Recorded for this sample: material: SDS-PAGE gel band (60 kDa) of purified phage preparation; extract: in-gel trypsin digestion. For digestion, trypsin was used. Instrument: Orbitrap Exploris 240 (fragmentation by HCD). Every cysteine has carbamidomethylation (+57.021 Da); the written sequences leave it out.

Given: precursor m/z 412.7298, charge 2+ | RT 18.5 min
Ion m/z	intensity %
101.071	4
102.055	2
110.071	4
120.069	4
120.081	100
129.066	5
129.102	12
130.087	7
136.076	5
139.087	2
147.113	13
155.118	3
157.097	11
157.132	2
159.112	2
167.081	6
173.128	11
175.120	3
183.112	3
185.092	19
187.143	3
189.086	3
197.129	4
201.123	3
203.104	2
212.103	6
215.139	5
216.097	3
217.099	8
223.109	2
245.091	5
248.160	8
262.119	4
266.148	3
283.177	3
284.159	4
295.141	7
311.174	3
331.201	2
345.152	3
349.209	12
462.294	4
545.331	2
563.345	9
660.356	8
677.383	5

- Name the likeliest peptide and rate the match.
  FNTLTTK
Match probability: 99%

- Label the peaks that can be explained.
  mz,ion
120.08,imm(F)
129.10,y1-H2O
130.09,y1-NH3
147.11,y1
185.09,internal TT-H2O
187.14,internal TL-CO
197.13,internal TL-H2O
203.10,internal TT
215.14,internal TL
216.10,internal NT
245.09,b2-NH3
248.16,y2
262.12,b2
331.20,y3-H2O
345.15,b3-H2O
349.21,y3
462.29,y4
545.33,y5-H2O
563.35,y5
660.36,y6-NH3
677.38,y6

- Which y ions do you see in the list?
  y1, y2, y3, y4, y5 and y6.

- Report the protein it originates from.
  Glutamine synthetase (EAY07_11775, A0AAW4AY73, Vibrio anguillarum), residues 226 to 232 (other genes whose proteins hold it: 1).